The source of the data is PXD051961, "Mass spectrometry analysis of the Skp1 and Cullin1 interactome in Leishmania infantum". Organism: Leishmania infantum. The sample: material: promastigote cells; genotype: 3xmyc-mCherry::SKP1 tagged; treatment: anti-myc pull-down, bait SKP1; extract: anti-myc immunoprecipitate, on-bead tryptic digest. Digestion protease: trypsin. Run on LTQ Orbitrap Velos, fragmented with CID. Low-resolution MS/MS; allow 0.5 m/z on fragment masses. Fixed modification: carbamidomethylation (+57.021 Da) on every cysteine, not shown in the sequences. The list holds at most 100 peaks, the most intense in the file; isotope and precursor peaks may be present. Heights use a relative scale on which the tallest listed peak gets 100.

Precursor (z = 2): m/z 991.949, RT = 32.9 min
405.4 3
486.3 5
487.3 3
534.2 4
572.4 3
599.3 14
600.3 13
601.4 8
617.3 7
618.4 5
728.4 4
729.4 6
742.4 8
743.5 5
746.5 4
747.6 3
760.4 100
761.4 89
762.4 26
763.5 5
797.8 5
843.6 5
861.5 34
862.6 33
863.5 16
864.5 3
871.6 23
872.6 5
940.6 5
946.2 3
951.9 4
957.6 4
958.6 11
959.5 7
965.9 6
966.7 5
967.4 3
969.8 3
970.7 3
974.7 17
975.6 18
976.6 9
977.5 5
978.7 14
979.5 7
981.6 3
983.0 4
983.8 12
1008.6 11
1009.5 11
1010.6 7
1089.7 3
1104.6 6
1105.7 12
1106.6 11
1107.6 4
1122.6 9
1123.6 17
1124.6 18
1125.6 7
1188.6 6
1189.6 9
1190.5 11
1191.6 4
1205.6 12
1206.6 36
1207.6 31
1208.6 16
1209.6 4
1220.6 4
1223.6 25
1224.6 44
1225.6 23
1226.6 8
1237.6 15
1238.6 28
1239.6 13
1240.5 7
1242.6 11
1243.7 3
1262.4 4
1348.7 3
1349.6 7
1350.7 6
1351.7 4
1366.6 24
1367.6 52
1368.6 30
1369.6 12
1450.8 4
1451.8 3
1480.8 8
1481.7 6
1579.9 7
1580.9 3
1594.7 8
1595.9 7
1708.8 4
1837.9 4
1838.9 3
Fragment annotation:
405.4 y3
534.2 y4
760.4 y6
861.5 y7
1008.6 y8
1123.6 y9
1237.6 y10
1366.6 y11
617.3 b5
746.5 b6
975.6 b8
1122.6 b9
1223.6 b10
742.4 y6-18
1220.6 y10-17
1348.7 y11-18
1349.6 y11-17
486.3 b4-18
599.3 b5-18
728.4 b6-18
729.4 b6-17
957.6 b8-18
1104.6 b9-18
1205.6 b10-18
1206.6 b10-17
983.0 parent-18^2
983.8 parent-17^2
743.5 y6-18+i
976.6 b8+i
1207.6 b10-17+i
1350.7 y11-17+i
Interpretation: ELFNIENDFTPEEEEK
Conf.: near certain, 99%
PTMs: none | Theoretical neutral mass: 1981.8793 Da | Bond coverage: 8 of 15 | Protein: SKP1-like_protein (LINF_110018100, A0A6L0WK79) | Measured neutral mass: 1981.883 Da | Order taken from the database: E1-I5, P11-E12, E14-K16